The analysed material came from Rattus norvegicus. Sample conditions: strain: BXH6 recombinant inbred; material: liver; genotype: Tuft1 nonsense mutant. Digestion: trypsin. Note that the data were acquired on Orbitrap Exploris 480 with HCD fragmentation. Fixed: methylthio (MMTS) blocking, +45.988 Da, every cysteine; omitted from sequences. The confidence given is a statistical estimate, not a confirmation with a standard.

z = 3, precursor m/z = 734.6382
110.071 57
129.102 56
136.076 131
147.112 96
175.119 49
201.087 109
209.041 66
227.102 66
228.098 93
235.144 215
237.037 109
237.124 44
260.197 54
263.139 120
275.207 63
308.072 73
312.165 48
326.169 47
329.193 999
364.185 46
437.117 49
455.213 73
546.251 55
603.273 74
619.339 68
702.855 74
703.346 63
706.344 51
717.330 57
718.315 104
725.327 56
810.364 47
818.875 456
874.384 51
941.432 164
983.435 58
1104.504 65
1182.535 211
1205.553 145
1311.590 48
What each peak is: imm. H (110.071), y1-H2O (129.102), y1 (147.112), a2 (209.041), b2 (237.037), y2 (275.207), b3 (308.072), int PEV (326.169), b4 (437.117), int EPEV (455.213), y15-NH3²⁺ (810.364), y15²⁺ (818.875), y16-H2O²⁺ (874.384), y18²⁺ (983.435), y11 (1182.535), y12 (1311.590)
Peptide: SCAEEPEVEPEAHEGDGDKK [0.90]
Formula: C88H136N24O38S2
Monoisotopic mass: 2200.8889 Da
Intensity explained: 35%
Cleavages seen: 8 of 19
From protein: Hepatoma-derived growth factor (Hdgf, Q8VHK7)
Residues: 107-126
Stretches of unproven order: S1-C2, P6-V8, P10-D18